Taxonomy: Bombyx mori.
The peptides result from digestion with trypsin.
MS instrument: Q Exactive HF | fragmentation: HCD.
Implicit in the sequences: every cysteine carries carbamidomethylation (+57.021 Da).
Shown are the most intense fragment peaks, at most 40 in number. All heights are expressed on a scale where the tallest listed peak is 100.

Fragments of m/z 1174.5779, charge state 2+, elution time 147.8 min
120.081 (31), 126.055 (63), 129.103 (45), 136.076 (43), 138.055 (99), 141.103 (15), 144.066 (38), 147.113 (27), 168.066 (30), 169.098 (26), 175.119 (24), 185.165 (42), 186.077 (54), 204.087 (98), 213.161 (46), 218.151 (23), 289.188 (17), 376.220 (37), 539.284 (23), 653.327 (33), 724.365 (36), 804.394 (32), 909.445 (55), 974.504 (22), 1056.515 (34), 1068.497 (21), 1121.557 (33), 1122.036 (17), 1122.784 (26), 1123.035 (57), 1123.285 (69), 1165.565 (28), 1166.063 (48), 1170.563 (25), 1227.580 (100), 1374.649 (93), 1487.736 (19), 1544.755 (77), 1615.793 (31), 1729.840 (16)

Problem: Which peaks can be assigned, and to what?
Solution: 147.113 y1 +K; 218.151 y2 +A; 289.188 y3 +A; 376.220 y4 +S; 539.284 y5 +Y; 653.327 y6 +N; 724.365 y7 +A; 909.445 y9 +GQ; 1056.515 y10 +F; 1170.563 y11 +N; 1227.580 y12 +G; 1374.649 y13 +F; 1487.736 y14 +L; 1544.755 y15 +G; 1615.793 y16 +A; 1729.840 y17 +N; 1068.497 y21(2+); 213.161 b2 +IV; 804.394 b8; 974.504 b10 +GL; 129.103 y1-H2O; 185.165 a2; 1165.565 precursor-H2O(2+); 1166.063 precursor-NH3(2+); 120.081 immonium F; 136.076 immonium Y

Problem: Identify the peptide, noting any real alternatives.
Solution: IVMTSSNAGLFGNFGQANYSAAK
Confidence: confident

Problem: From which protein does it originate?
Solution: Peroxisomal multifunctional enzyme type 2 (101745499, A0A8R2AN00), residues 144 to 166.

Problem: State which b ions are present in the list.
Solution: b2, b8 and b10.